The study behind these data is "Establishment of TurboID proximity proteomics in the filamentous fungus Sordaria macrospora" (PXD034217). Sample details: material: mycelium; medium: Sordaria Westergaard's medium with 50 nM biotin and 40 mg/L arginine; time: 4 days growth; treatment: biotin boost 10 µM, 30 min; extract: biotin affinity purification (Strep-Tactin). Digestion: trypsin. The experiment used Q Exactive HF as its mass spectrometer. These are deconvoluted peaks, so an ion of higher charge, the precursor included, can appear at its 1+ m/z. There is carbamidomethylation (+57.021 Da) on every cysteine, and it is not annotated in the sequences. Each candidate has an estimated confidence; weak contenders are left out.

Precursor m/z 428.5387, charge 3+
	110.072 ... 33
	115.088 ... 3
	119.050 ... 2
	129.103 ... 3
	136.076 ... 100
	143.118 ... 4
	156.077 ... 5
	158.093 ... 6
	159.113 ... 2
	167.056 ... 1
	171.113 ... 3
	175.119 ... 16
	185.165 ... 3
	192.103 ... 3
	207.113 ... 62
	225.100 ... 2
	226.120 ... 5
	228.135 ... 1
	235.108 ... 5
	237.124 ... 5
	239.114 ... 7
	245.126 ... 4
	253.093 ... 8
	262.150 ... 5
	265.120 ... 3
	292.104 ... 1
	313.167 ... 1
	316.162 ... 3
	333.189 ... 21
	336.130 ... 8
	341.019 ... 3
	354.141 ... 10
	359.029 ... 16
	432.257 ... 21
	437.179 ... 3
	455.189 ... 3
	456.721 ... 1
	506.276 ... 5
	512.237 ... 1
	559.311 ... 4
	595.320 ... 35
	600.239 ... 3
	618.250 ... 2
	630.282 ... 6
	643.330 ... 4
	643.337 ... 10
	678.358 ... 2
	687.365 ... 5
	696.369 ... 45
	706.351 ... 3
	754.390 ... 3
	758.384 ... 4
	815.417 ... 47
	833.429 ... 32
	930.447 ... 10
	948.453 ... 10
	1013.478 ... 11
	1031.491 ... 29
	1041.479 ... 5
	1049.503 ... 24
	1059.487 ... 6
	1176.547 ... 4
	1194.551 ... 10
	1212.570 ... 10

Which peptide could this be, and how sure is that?
  AYTDHTYVASR (99%)

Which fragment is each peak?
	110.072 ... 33 immonium H
	115.088 ... 3 ?
	119.050 ... 2 ?
	129.103 ... 3 ?
	136.076 ... 100 immonium Y
	143.118 ... 4 int. VA-CO
	156.077 ... 5 ?
	158.093 ... 6 y1-NH3
	159.113 ... 2 ?
	167.056 ... 1 ?
	171.113 ... 3 int. VA
	175.119 ... 16 y1
	185.165 ... 3 ?
	192.103 ... 3 ?
	207.113 ... 62 a2
	225.100 ... 2 int. DH-CO
	226.120 ... 5 ?
	228.135 ... 1 ?
	235.108 ... 5 b2
	237.124 ... 5 int. YT-CO
	239.114 ... 7 int. HT
	245.126 ... 4 y2-NH3
	253.093 ... 8 int. DH
	262.150 ... 5 y2
	265.120 ... 3 int. YT
	292.104 ... 1 ?
	313.167 ... 1 ?
	316.162 ... 3 y3-NH3
	333.189 ... 21 y3
	336.130 ... 8 int. TDH-H2O
	341.019 ... 3 ?
	354.141 ... 10 int. TDH
	359.029 ... 16 ?
	432.257 ... 21 y4
	437.179 ... 3 ?
	455.189 ... 3 int. TDHT
	456.721 ... 1 ?
	506.276 ... 5 ?
	512.237 ... 1 ?
	559.311 ... 4 ?
	595.320 ... 35 y5
	600.239 ... 3 ?
	618.250 ... 2 ?
	630.282 ... 6 ?
	643.330 ... 4 ?
	643.337 ... 10 ?
	678.358 ... 2 y6-H2O
	687.365 ... 5 ?
	696.369 ... 45 y6
	706.351 ... 3 ?
	754.390 ... 3 ?
	758.384 ... 4 ?
	815.417 ... 47 y7-H2O
	833.429 ... 32 y7
	930.447 ... 10 y8-H2O
	948.453 ... 10 y8
	1013.478 ... 11 ?
	1031.491 ... 29 y9-H2O
	1041.479 ... 5 ?
	1049.503 ... 24 y9
	1059.487 ... 6 ?
	1176.547 ... 4 ?
	1194.551 ... 10 y10-H2O
	1212.570 ... 10 y10

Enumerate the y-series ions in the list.
y1, y2, y3, y4, y5, y6, y7, y8, y9 and y10.

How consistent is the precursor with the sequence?
m/z calculated: 428.5387. Resulting error: 0.0 ppm.